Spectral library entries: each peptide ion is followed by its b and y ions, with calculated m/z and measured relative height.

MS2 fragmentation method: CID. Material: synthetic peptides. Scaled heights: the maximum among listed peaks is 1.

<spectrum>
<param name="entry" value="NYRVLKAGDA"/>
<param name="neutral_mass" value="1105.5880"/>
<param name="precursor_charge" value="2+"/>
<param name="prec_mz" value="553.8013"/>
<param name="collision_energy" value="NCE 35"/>
<mz>205.082 262.103 278.114 287.663 333.140 387.735 415.248 423.253 434.215 451.764 461.235 496.780 509.277 533.283 574.320 646.367 673.388 774.462 829.489 845.499 902.521</mz>
<int>0.092 0.046 0.031 0.031 0.108 0.062 0.308 0.631 0.154 0.215 0.415 0.108 1.000 0.154 0.092 0.877 0.138 0.861 0.108 0.154 0.046</int>
<assignment>"y2" "y3" "b2" "y6 2+" "y4" "b6 2+" "y8 2+" "b7 2+" "b3" "b8 2+" "y5" "y9 2+" "b9 2+" "b4" "y6" "b5" "y7" "b6" "y8" "b7" "b8"</assignment>
</spectrum>

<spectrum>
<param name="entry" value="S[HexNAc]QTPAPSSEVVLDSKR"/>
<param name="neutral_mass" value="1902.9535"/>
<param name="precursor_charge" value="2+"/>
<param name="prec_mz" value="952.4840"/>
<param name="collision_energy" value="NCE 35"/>
<mz>390.246 419.177 505.273 516.788 520.225 608.830 617.278 618.357 644.349 688.315 692.875 717.425 743.399 807.428 816.494 865.428 872.400 945.536 1032.568 1088.474 1119.600 1216.653 1287.690 1384.743 1399.695 1485.791 1514.722 1729.849</mz>
<int>0.440 0.010 0.130 0.010 0.060 0.250 0.020 0.220 0.050 0.030 0.960 0.170 1.000 0.030 0.140 0.060 0.020 0.050 0.050 0.020 0.040 0.720 0.040 0.750 0.020 0.090 0.060 0.020</int>
<assignment>"y3" "b2" "y4" "y9 2+" "b3" "y11 2+" "b4" "y5" "y12 2+" "b5" "y13 2+" "y6" "y14 2+" "y15 2+" "y7" "b15 2+" "b7" "y8" "y9" "b9" "y10" "y11" "y12" "y13" "b12" "y14" "b13" "b15"</assignment>
</spectrum>

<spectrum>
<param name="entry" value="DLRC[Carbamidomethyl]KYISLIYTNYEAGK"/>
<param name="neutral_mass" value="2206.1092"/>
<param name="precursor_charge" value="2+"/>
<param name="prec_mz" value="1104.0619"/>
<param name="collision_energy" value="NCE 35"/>
<mz>385.219 404.214 567.277 673.345 681.320 763.905 782.368 820.927 836.408 902.459 945.431 949.492 966.980 990.006 1002.498 1031.009 1036.524 1046.548 1058.515 1149.609 1171.599 1258.631 1262.693 1371.715 1425.756 1526.804 1534.779 1640.846 1803.910 1822.904 1932.952</mz>
<int>0.020 0.020 0.040 0.030 0.050 0.010 0.110 0.020 0.050 0.030 0.310 0.150 0.030 0.030 0.060 0.030 0.030 1.000 0.150 0.120 0.040 0.120 0.270 0.050 0.110 0.030 0.040 0.030 0.020 0.010 0.040</int>
<assignment>"b3" "y4" "y5" "b5" "y6" "b12 2+" "y7" "b13 2+" "b6" "b14 2+" "y8" "b7" "b15 2+" "y16 2+" "b16 2+" "b17 2+" "b8" "y17 2+" "y9" "b9" "y10" "y11" "b10" "y12" "b11" "b12" "y13" "b13" "b14" "y15" "b15"</assignment>
</spectrum>

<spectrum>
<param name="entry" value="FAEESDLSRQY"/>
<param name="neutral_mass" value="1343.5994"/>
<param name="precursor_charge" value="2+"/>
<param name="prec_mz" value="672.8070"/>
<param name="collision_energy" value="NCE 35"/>
<mz>219.113 310.140 348.155 434.712 466.241 477.198 518.241 553.273 564.230 582.270 599.273 666.357 679.257 781.384 792.341 868.416 879.373 997.458 1035.474 1126.501 1163.533 1197.538</mz>
<int>0.100 0.150 0.110 0.010 0.340 0.160 0.130 0.560 0.200 1.000 0.030 0.140 0.030 0.220 0.240 0.450 0.150 0.240 0.740 0.190 0.100 0.020</int>
<assignment>"b2" "y2" "b3" "y7 2+" "y3" "b4" "b9 2+" "y4" "b5" "b10 2+" "y10 2+" "y5" "b6" "y6" "b7" "y7" "b8" "y8" "b9" "y9" "b10" "y10"</assignment>
</spectrum>

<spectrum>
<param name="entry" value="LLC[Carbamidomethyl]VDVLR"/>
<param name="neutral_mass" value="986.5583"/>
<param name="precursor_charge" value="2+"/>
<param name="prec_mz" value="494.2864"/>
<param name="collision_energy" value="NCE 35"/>
<mz>175.119 227.175 288.203 381.202 387.271 437.744 486.274 502.298 601.367 700.370 761.397 813.454 874.482</mz>
<int>0.020 0.200 0.040 0.420 0.230 0.090 0.070 0.170 0.340 0.020 1.000 0.020 0.030</int>
<assignment>"y1" "b2" "y2" "y6 2+" "y3" "y7 2+" "b4" "y4" "y5" "b6" "y6" "b7" "y7"</assignment>
</spectrum>

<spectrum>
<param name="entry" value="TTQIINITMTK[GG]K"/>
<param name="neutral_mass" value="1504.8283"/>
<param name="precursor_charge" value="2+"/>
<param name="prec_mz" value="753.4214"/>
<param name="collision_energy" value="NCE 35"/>
<mz>331.161 389.251 444.245 475.260 490.298 531.802 557.329 588.344 621.339 652.374 671.372 680.369 702.898 722.387 784.456 835.471 885.504 949.514 1016.544 1062.598 1117.592 1175.682 1303.740 1359.730</mz>
<int>0.110 0.110 0.270 0.030 0.240 0.040 0.160 0.040 0.340 0.450 0.170 0.050 0.070 1.000 0.180 0.220 0.100 0.840 0.080 0.690 0.040 0.290 0.040 0.060</int>
<assignment>"b3" "y2" "b4" "y7 2+" "y3" "y8 2+" "b5" "y9 2+" "y4" "y10 2+" "b6" "b11 2+" "y11 2+" "y5" "b7" "y6" "b8" "y7" "b9" "y8" "b10" "y9" "y10" "b11"</assignment>
</spectrum>

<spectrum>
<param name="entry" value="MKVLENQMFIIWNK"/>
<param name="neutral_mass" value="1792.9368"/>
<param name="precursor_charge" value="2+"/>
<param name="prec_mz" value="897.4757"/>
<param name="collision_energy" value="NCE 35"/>
<mz>260.143 261.156 359.211 447.235 472.295 487.744 560.319 561.278 597.310 601.338 617.820 661.832 673.403 674.362 715.381 718.374 767.401 767.908 820.472 824.423 831.955 843.439 951.512 974.480 1079.571 1121.548 1193.614 1234.632 1322.656 1347.716 1435.740 1533.796 1534.809 1647.839</mz>
<int>0.012 0.047 0.116 0.465 0.128 0.035 0.465 0.070 0.035 0.221 0.035 0.023 0.209 0.058 0.093 0.058 0.047 0.070 0.291 0.093 0.116 0.198 0.221 0.128 0.163 0.256 0.651 0.663 0.430 1.000 0.558 0.291 0.523 0.081</int>
<assignment>"b2" "y2" "b3" "y3" "b4" "b8 2+" "y4" "b9 2+" "y9 2+" "b5" "b10 2+" "y10 2+" "y5" "b11 2+" "b6" "y11 2+" "b12 2+" "y12 2+" "y6" "b13 2+" "y13 2+" "b7" "y7" "b8" "y8" "b9" "y9" "b10" "y10" "b11" "y11" "b12" "y12" "b13"</assignment>
</spectrum>

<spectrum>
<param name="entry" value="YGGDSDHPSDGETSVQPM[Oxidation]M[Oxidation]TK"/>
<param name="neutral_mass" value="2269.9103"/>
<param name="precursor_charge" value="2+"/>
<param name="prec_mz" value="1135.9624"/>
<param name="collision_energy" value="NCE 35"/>
<mz>595.199 639.284 703.261 732.258 767.343 829.311 838.866 866.411 916.343 939.896 953.443 1025.920 1031.370 1054.491 1062.910 1088.392 1217.434 1240.555 1318.482 1355.582 1405.514 1442.614 1504.582 1539.667 1632.641 1676.725</mz>
<int>0.083 0.583 0.042 0.792 0.125 0.083 0.125 0.083 0.042 0.292 0.083 0.167 0.875 0.208 0.208 0.083 0.167 0.625 0.083 0.042 0.042 0.083 0.375 0.667 1.000 0.083</int>
<assignment>"b6" "y5" "b14 2+" "b7" "y6" "b8" "y15 2+" "y7" "b9" "y17 2+" "y8" "y19 2+" "b10" "y9" "b20 2+" "b11" "b12" "y11" "b13" "y12" "b14" "y13" "b15" "y14" "b16" "y15"</assignment>
</spectrum>

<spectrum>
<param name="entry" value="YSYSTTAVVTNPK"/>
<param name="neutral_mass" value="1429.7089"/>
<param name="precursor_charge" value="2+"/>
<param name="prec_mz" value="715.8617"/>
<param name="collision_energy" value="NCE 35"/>
<mz>244.166 251.103 358.208 414.166 415.243 459.256 501.198 558.325 590.814 602.246 634.330 657.393 703.293 728.430 774.330 829.478 873.399 930.525 972.467 1017.557 1073.515 1180.621 1187.558 1267.653 1284.611</mz>
<int>0.179 0.077 0.539 0.077 0.154 0.539 0.154 0.872 0.128 0.256 0.154 1.000 0.231 0.564 0.179 0.692 0.282 0.461 0.179 0.564 0.333 0.308 0.231 0.077 0.128</int>
<assignment>"y2" "b2" "y3" "b3" "y8 2+" "y4" "b4" "y5" "y11 2+" "b5" "y12 2+" "y6" "b6" "y7" "b7" "y8" "b8" "y9" "b9" "y10" "b10" "y11" "b11" "y12" "b12"</assignment>
</spectrum>

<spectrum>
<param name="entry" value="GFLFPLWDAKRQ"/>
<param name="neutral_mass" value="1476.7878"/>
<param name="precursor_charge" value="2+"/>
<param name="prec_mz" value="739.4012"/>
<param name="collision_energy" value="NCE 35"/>
<mz>303.178 318.181 402.212 431.272 465.250 502.310 507.280 562.302 580.814 617.337 637.356 666.367 675.386 710.890 803.416 861.466 916.500 976.493 1013.553 1047.530 1160.621 1175.625 1273.705 1331.726</mz>
<int>0.030 0.220 0.020 0.020 0.040 0.100 0.300 0.020 0.230 0.130 0.170 0.180 0.100 0.010 0.140 0.030 0.060 0.020 1.000 0.010 0.090 0.020 0.010 0.010</int>
<assignment>"y2" "b3" "y6 2+" "y3" "b4" "y4" "y8 2+" "b5" "y9 2+" "y5" "y10 2+" "b11 2+" "b6" "y11 2+" "y6" "b7" "y7" "b8" "y8" "b9" "y9" "b10" "y10" "b11"</assignment>
</spectrum>

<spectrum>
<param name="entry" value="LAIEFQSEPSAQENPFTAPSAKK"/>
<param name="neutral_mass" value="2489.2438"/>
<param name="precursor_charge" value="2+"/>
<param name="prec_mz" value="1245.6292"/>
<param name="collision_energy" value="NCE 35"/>
<mz>530.330 574.324 601.367 659.344 702.414 786.904 789.414 849.483 894.942 918.457 946.536 958.971 1015.509 1032.505 1060.579 1097.027 1153.569 1172.576 1173.579 1189.621 1301.637 1317.680 1388.717 1430.680 1475.749 1544.723 1572.802 1701.844 1788.844 1889.892 1916.935 1960.929</mz>
<int>0.210 0.020 0.080 0.020 0.080 0.070 0.020 0.020 0.030 0.080 0.260 0.020 0.020 0.140 0.150 0.070 0.080 0.020 0.030 0.100 0.040 0.080 0.050 0.030 0.040 0.040 1.000 0.120 0.170 0.020 0.030 0.050</int>
<assignment>"y5" "b5" "y6" "y12 2+" "y7" "y15 2+" "b7" "y8" "y17 2+" "b8" "y9" "y18 2+" "b9" "y19 2+" "y10" "y20 2+" "y21 2+" "b22 2+" "b11" "y11" "b12" "y12" "y13" "b13" "y14" "b14" "y15" "y16" "b16" "b17" "y18" "b18"</assignment>
</spectrum>

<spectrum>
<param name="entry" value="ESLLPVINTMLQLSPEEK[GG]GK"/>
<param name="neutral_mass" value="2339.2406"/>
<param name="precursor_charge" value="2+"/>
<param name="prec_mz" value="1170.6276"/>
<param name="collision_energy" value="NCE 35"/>
<mz>443.250 446.272 575.315 621.838 639.371 704.357 752.455 794.904 801.410 851.446 866.498 888.442 900.980 949.506 967.546 1001.526 1006.048 1062.590 1069.064 1097.575 1098.586 1106.106 1129.585 1211.670 1242.669 1339.729 1373.709 1452.813 1474.757 1539.845 1588.800 1701.884 1765.940 1800.952 1894.983 1898.005</mz>
<int>0.030 0.070 0.050 0.020 0.070 0.020 0.080 0.020 0.580 0.040 0.020 0.720 0.010 1.000 0.020 0.300 0.170 0.080 0.010 0.100 0.040 0.030 0.220 0.030 0.250 0.050 0.140 0.120 0.160 0.080 0.360 0.150 0.020 0.030 0.020 0.360</int>
<assignment>"b4" "y3" "y4" "y10 2+" "b6" "y5" "b7" "y13 2+" "y6" "y14 2+" "b8" "y7" "y15 2+" "y16 2+" "b9" "y8" "y17 2+" "y18 2+" "b18 2+" "b19 2+" "b10" "y19 2+" "y9" "b11" "y10" "b12" "y11" "b13" "y12" "b14" "y13" "y14" "b16" "y15" "b17" "y16"</assignment>
</spectrum>